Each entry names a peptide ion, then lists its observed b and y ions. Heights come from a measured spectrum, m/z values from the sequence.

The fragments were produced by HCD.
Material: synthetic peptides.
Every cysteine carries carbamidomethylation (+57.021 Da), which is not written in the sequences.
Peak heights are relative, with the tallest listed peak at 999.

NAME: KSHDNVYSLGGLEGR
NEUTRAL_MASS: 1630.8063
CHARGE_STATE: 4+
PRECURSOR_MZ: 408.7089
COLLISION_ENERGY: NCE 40
• m=175.119 i=460 [y1]
• m=181.095 i=20 [y3(2+)]
• m=216.134 i=20 [b2]
• m=232.140 i=629 [y2]
• m=237.637 i=40 [y4(2+)]
• m=266.148 i=10 [y5(2+)]
• m=291.635 i=70 [b5(2+)]
• m=341.169 i=100 [b6(2+)]
• m=353.193 i=20 [b3]
• m=361.183 i=999 [y3]
• m=422.701 i=40 [b7(2+)]
• m=466.217 i=120 [b8(2+)]
• m=468.220 i=40 [b4]
• m=474.267 i=160 [y4]
• m=531.289 i=220 [y5]
• m=582.263 i=80 [b5]
• m=588.310 i=350 [y6]
• m=636.323 i=20 [b12(2+)]
• m=681.331 i=130 [b6]
• m=752.363 i=10 [y14(2+)]
• m=844.395 i=40 [b7]
• m=931.427 i=50 [b8]

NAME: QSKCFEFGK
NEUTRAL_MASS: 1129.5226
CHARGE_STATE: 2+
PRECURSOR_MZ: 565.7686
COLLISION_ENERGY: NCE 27
• m=147.113 i=410 [y1]
• m=204.134 i=859 [y2]
• m=216.098 i=170 [b2]
• m=344.193 i=40 [b3]
• m=351.203 i=999 [y3]
• m=458.223 i=410 [y7(2+)]
• m=480.245 i=270 [y4]
• m=492.716 i=190 [b8(2+)]
• m=501.739 i=320 [y8(2+)]
• m=504.223 i=40 [b4]
• m=627.314 i=430 [y5]
• m=651.292 i=30 [b5]
• m=780.334 i=110 [b6]
• m=787.344 i=779 [y6]
• m=915.439 i=470 [y7]
• m=927.403 i=60 [b7]
• m=984.424 i=150 [b8]
• m=1002.471 i=210 [y8]

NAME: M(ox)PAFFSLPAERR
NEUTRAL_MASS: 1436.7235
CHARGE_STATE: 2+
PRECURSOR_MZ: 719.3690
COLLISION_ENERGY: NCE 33
• m=175.119 i=999 [y1]
• m=245.095 i=470 [b2]
• m=316.133 i=480 [b3]
• m=331.220 i=669 [y2]
• m=414.738 i=60 [y7(2+)]
• m=463.201 i=180 [b4]
• m=488.272 i=80 [y8(2+)]
• m=561.806 i=180 [y9(2+)]
• m=597.325 i=500 [y10(2+)]
• m=610.269 i=70 [b5]
• m=628.353 i=609 [y5]
• m=645.851 i=659 [y11(2+)]
• m=697.301 i=80 [b6]
• m=741.437 i=90 [y6]
• m=810.385 i=60 [b7]
• m=828.469 i=360 [y7]
• m=975.537 i=440 [y8]
• m=1107.518 i=70 [b10]
• m=1122.605 i=330 [y9]
• m=1193.643 i=160 [y10]
• m=1263.619 i=110 [b11]

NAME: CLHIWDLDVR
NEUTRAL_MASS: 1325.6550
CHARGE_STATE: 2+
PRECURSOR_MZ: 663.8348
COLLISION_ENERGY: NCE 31
• m=175.119 i=80 [y1]
• m=274.122 i=30 [b2]
• m=274.187 i=999 [y2]
• m=411.181 i=609 [b3]
• m=502.298 i=160 [y4]
• m=524.265 i=170 [b4]
• m=527.277 i=240 [y8(2+)]
• m=583.819 i=20 [y9(2+)]
• m=617.325 i=90 [y5]
• m=710.344 i=30 [b5]
• m=803.405 i=559 [y6]
• m=825.371 i=60 [b6]
• m=916.489 i=380 [y7]

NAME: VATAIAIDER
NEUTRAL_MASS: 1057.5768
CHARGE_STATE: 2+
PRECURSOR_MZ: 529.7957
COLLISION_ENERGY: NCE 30
• m=171.113 i=380 [b2]
• m=175.119 i=50 [y1]
• m=272.160 i=150 [b3]
• m=304.162 i=400 [y2]
• m=343.198 i=140 [b4]
• m=358.701 i=90 [y6(2+)]
• m=419.188 i=110 [y3]
• m=444.743 i=50 [y8(2+)]
• m=456.282 i=40 [b5]
• m=527.319 i=30 [b6]
• m=532.273 i=280 [y4]
• m=603.310 i=999 [y5]
• m=716.394 i=589 [y6]
• m=787.431 i=330 [y7]
• m=888.479 i=490 [y8]
• m=959.516 i=130 [y9]

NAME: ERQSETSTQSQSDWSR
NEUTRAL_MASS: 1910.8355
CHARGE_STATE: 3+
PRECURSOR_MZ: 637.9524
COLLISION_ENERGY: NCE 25
• m=262.151 i=140 [y2]
• m=286.151 i=30 [b2]
• m=366.170 i=50 [b6(2+)]
• m=389.678 i=70 [y6(2+)]
• m=409.686 i=40 [b7(2+)]
• m=433.194 i=170 [y7(2+)]
• m=448.230 i=140 [y3]
• m=460.209 i=50 [b8(2+)]
• m=497.223 i=150 [y8(2+)]
• m=524.239 i=270 [b9(2+)]
• m=547.747 i=60 [y9(2+)]
• m=563.257 i=190 [y4]
• m=567.755 i=170 [b10(2+)]
• m=591.263 i=40 [y10(2+)]
• m=630.284 i=180 [b5]
• m=631.784 i=70 [b11(2+)]
• m=650.289 i=809 [y5]
• m=675.300 i=60 [b12(2+)]
• m=731.332 i=300 [b6]
• m=778.348 i=460 [y6]
• m=818.364 i=360 [b7]
• m=865.380 i=999 [y7]
• m=919.412 i=240 [b8]
• m=993.438 i=260 [y8]
• m=1047.470 i=280 [b9]

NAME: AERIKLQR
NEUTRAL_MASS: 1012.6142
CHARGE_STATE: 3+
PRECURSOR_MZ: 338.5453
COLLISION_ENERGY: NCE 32
• m=175.119 i=799 [y1]
• m=303.178 i=709 [y2]
• m=357.188 i=589 [b3]
• m=407.275 i=250 [y6(2+)]
• m=416.262 i=999 [y3]
• m=471.796 i=969 [y7(2+)]
• m=544.357 i=300 [y4]
• m=598.367 i=290 [b5]
• m=657.441 i=250 [y5]

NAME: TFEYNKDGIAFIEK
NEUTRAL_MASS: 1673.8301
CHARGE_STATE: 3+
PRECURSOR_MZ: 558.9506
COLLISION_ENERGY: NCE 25
• m=147.113 i=30 [y1]
• m=249.123 i=240 [b2]
• m=276.155 i=40 [y2]
• m=304.176 i=10 [y5(2+)]
• m=378.166 i=40 [b3]
• m=389.239 i=30 [y3]
• m=510.790 i=20 [y9(2+)]
• m=536.308 i=60 [y4]
• m=567.811 i=70 [y10(2+)]
• m=607.345 i=140 [y5]
• m=649.343 i=250 [y11(2+)]
• m=713.864 i=999 [y12(2+)]
• m=720.429 i=10 [y6]
• m=777.451 i=50 [y7]
• m=787.398 i=160 [y13(2+)]
• m=892.477 i=50 [y8]
• m=955.416 i=40 [b8]

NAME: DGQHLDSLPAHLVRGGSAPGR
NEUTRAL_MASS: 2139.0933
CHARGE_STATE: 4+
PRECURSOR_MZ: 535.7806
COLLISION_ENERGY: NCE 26
• m=175.119 i=10 [y1]
• m=301.114 i=20 [b3]
• m=329.193 i=20 [y3]
• m=369.544 i=230 [y11(3+)]
• m=377.162 i=30 [b7(2+)]
• m=393.223 i=20 [y12(3+)]
• m=425.574 i=809 [y13(3+)]
• m=428.741 i=100 [y9(2+)]
• m=433.704 i=20 [b8(2+)]
• m=438.173 i=50 [b4]
• m=463.269 i=20 [y14(3+)]
• m=482.230 i=20 [b9(2+)]
• m=485.283 i=270 [y10(2+)]
• m=492.279 i=80 [y15(3+)]
• m=530.622 i=130 [y16(3+)]
• m=551.257 i=70 [b5]
• m=553.812 i=330 [y11(2+)]
• m=568.316 i=140 [y17(3+)]
• m=586.278 i=60 [b11(2+)]
• m=589.331 i=220 [y12(2+)]
• m=604.643 i=10 [b18(3+)]
• m=614.003 i=230 [y18(3+)]
• m=637.857 i=999 [y13(2+)]
• m=642.820 i=20 [b12(2+)]
• m=656.001 i=10 [b20(3+)]
• m=666.284 i=90 [b6]
• m=737.916 i=20 [y15(2+)]
• m=753.316 i=200 [b7]
• m=795.429 i=20 [y16(2+)]
• m=866.400 i=150 [b8]
• m=1034.490 i=40 [b10]

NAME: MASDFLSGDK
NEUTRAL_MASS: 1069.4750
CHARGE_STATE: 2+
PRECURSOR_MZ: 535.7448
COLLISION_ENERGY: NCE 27
• m=147.113 i=20 [y1]
• m=203.085 i=360 [b2]
• m=290.117 i=40 [b3]
• m=319.161 i=40 [y3]
• m=405.144 i=30 [b4]
• m=406.193 i=110 [y4]
• m=519.277 i=80 [y5]
• m=666.346 i=130 [y6]
• m=781.373 i=130 [y7]
• m=868.405 i=999 [y8]
• m=939.442 i=539 [y9]

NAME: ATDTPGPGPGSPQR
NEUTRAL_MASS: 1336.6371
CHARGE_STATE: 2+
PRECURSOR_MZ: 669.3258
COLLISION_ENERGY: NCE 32
• m=173.092 i=130 [b2]
• m=175.119 i=50 [y1]
• m=288.119 i=90 [b3]
• m=303.178 i=10 [y2]
• m=349.683 i=20 [y7(2+)]
• m=389.167 i=190 [b4]
• m=398.209 i=320 [y8(2+)]
• m=400.230 i=130 [y3]
• m=426.720 i=120 [y9(2+)]
• m=475.246 i=999 [y10(2+)]
• m=487.262 i=20 [y4]
• m=525.770 i=130 [y11(2+)]
• m=543.241 i=20 [b6]
• m=544.284 i=20 [y5]
• m=641.337 i=180 [y6]
• m=697.315 i=10 [b8]
• m=698.358 i=80 [y7]
• m=795.411 i=320 [y8]
• m=852.432 i=280 [y9]
• m=938.421 i=10 [b11]
• m=949.485 i=919 [y10]
• m=1050.533 i=40 [y11]
• m=1165.560 i=60 [y12]

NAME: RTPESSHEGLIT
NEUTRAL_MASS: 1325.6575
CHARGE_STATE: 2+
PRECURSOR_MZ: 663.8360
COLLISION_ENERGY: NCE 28
• m=233.150 i=40 [y2]
• m=258.156 i=20 [b2]
• m=398.191 i=40 [b7(2+)]
• m=462.712 i=140 [b8(2+)]
• m=484.251 i=20 [b4]
• m=491.223 i=539 [b9(2+)]
• m=547.765 i=999 [b10(2+)]
• m=604.307 i=519 [b11(2+)]
• m=658.315 i=20 [b6]
• m=795.374 i=60 [b7]
• m=924.417 i=30 [b8]
• m=981.438 i=10 [b9]
• m=1094.522 i=40 [b10]

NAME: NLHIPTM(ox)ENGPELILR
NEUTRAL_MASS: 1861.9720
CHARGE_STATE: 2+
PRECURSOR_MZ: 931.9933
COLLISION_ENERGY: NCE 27
• m=175.119 i=40 [y1]
• m=288.203 i=20 [y2]
• m=365.193 i=999 [b3]
• m=401.287 i=20 [y3]
• m=478.277 i=729 [b4]
• m=514.371 i=30 [y4]
• m=693.358 i=50 [y12(2+)]
• m=749.900 i=50 [y13(2+)]
• m=797.488 i=30 [y7]
• m=818.430 i=190 [y14(2+)]
• m=874.972 i=20 [y15(2+)]
• m=911.531 i=30 [y8]
• m=1040.573 i=20 [y9]
• m=1288.657 i=10 [y11]
• m=1385.709 i=909 [y12]
• m=1498.793 i=90 [y13]